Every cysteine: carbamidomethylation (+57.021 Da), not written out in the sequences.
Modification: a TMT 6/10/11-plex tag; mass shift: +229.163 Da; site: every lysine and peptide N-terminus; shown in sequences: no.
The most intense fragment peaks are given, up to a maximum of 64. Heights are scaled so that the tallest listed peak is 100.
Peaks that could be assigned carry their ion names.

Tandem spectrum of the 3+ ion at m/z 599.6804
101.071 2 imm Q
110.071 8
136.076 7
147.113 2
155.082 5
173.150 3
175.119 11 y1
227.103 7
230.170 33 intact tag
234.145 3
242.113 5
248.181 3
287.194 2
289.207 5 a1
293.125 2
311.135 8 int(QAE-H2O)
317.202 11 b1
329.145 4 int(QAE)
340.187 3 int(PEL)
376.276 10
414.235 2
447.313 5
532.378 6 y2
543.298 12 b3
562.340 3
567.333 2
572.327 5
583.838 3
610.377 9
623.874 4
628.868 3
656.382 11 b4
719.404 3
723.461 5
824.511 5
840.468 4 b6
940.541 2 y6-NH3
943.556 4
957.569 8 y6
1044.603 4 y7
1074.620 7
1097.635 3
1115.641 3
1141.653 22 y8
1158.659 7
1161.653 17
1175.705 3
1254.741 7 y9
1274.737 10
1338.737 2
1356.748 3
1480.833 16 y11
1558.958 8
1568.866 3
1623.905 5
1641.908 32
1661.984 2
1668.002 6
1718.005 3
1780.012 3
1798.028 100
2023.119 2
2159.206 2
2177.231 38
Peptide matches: {"SPELPSPQAEKR": "99%"}
Mods: only the fixed ones; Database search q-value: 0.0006; Source protein: Mitochondrial disaggregase (CLPB, Q9H078); Neutral mass: 1796.019 Da; Residues whose order the peaks leave open: P2-E3, P7-E10

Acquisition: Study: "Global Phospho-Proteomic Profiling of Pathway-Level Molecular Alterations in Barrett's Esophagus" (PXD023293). In terms of species, the sample is from Homo sapiens. The sample: material: esophageal biopsy; multiplexed: Barrett's esophagus, paired adjacent normal and non-Barrett's control biopsies. Protease for the digest: trypsin. The data come from Q Exactive HF-X. Where isotope peaks gave a fragment's charge, it was converted to its singly charged m/z.